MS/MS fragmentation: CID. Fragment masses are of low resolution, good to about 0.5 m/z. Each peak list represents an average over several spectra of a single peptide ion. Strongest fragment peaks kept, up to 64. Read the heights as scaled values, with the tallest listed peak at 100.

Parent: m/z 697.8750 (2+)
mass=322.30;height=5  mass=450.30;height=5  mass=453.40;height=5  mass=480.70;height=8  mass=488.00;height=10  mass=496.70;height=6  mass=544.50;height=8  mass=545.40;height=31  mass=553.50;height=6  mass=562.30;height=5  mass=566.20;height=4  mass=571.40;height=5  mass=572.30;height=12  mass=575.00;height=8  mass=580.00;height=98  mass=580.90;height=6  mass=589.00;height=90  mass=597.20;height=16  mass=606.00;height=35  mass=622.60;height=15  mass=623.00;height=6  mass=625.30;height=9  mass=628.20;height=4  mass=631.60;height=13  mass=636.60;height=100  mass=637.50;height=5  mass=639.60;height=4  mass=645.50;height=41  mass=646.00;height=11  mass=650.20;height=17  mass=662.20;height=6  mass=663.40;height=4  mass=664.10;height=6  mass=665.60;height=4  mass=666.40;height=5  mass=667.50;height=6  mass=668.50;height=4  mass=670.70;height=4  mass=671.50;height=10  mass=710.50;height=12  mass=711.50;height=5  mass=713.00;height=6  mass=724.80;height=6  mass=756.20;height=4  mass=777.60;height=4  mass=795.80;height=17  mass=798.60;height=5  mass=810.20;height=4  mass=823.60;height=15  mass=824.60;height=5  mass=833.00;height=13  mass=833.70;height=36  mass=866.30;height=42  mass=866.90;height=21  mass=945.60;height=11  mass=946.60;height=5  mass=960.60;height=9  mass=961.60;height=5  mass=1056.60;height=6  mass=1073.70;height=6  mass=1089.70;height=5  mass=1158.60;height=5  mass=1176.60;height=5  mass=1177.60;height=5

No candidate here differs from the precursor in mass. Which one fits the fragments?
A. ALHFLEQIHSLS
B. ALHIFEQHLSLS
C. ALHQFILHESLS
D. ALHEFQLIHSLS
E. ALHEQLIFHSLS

C; ALHQFILHESLS.

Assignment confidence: high, 99%
What each peak is: 322.30 (b3) | 450.30 (b4) | 545.40 (b9²⁺) | 572.30 (y5) | 589.00 (b10²⁺) | 606.00 (y10²⁺) | 645.50 (b11²⁺) | 667.50 (y6-H2O) | 710.50 (b6) | 711.50 (b6 isotope) | 798.60 (y7) | 823.60 (b7) | 824.60 (b7 isotope) | 945.60 (y8) | 946.60 (y8 isotope) | 960.60 (b8) | 961.60 (b8 isotope) | 1056.60 (y9-NH3) | 1073.70 (y9) | 1089.70 (b9) | 1158.60 (b10-H2O) | 1176.60 (b10) | 1177.60 (b10 isotope)